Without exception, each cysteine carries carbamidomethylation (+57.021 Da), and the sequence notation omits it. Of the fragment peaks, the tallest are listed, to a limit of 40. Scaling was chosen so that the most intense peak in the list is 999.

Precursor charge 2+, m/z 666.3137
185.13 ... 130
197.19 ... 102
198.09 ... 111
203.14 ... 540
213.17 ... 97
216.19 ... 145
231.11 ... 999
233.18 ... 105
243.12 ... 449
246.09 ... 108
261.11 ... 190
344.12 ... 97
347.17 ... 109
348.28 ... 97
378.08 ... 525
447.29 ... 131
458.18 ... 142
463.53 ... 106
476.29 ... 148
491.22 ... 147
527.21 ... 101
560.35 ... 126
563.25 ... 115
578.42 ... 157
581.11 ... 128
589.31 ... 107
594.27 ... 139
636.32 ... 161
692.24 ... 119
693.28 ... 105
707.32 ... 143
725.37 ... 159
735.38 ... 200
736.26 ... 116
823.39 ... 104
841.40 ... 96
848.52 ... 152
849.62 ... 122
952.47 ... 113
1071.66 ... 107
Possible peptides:
  TEFLSFMNTEL 99%
Mods: none | Elemental formula: C60H90N12O20S | Calculated monoisotopic mass: 1330.6115 Da | Precursor error: +1.0 ppm | Share of listed intensity explained: 58% | Source protein: Protein S100-A11 (S100a11, P50543) | Protein's organism: Mus musculus | Measured neutral mass: 1330.613 Da | Peptide ends: one end was not made by the enzyme | Stretches of unproven order: T1-E2, N8-T9, E10-L11
Ions assigned: 203.14 = a2+, 213.17 = b2-H2O+, 231.11 = b2+, 243.12 = y2-H2O+, 261.11 = y2+, 378.08 = b3+, 476.29 = y4+, 491.22 = b4+, 560.35 = b5-H2O+, 578.42 = b5+, 589.31 = y5-H2O+, 707.32 = b6-H2O+, 725.37 = b6+, 823.39 = y7-H2O+, 841.40 = y7+, 952.47 = b8-H2O+

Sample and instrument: Species sampled: Mus musculus. Peptides were generated by digestion with trypsin. Mass spectrometer Orbitrap Eclipse, fragmentation HCD. Fragment m/z values are accurate only to about 0.5.